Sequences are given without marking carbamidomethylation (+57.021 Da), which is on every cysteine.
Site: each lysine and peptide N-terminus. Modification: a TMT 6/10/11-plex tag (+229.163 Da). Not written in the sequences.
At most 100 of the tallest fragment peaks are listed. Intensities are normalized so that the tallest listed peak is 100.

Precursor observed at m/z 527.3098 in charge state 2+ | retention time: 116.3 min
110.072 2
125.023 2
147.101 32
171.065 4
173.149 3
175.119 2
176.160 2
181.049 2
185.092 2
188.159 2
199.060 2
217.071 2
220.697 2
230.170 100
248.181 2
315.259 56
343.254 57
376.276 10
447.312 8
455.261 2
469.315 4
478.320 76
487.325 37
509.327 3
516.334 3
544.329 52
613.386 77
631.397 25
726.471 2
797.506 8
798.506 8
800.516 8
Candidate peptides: no reliable match

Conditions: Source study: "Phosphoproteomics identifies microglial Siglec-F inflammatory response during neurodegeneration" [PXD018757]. Organism: Mus musculus. Experimental condition: method: TMT labelled, phosphopeptide enrichment, LC-MS/MS. Proteins were subjected to digestion with trypsin. Fragmentation method: HCD.